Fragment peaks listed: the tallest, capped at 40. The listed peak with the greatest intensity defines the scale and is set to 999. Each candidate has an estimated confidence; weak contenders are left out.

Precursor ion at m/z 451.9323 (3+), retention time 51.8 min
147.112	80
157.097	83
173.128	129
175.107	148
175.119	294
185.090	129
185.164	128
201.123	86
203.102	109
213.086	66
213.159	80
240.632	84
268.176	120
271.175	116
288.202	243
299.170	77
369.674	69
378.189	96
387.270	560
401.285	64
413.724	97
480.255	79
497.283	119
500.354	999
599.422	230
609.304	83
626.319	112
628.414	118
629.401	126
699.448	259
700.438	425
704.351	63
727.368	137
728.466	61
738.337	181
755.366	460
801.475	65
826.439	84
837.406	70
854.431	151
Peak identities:
| m/z | ion |
|---|---|
| 175.119 | y1 |
| 185.090 | int. PD-28 |
| 185.164 | int. VL-28 |
| 213.086 | int. PD |
| 213.159 | int. VL |
| 240.632 | b4-17^2+ |
| 268.176 | b2-17 |
| 271.175 | y2-17 |
| 288.202 | y2 |
| 369.674 | b6-17^2+ |
| 378.189 | b6^2+ |
| 387.270 | y3 |
| 480.255 | b4-17 |
| 497.283 | b4 |
| 500.354 | y4 |
| 599.422 | y5 |
| 609.304 | b5-17 |
| 626.319 | b5 |
| 727.368 | a6 |
| 728.466 | y6 |
| 738.337 | b6-17 |
| 755.366 | b6 |
| 826.439 | a7 |
| 837.406 | b7-17 |
| 854.431 | b7 |
Putative IDs:
1. KRPDEEVLVLR, 99%
PTMs: none | Error: -1.9 ppm

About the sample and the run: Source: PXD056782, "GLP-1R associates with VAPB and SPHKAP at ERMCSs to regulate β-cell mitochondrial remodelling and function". Species sampled: Rattus norvegicus. Experimental condition: material: beta cell line (insulinoma cells); extract: anti-FLAG co-immunoprecipitate, on-bead tryptic digest. Peptides were generated by digestion with trypsin. Acquired on Q Exactive with HCD.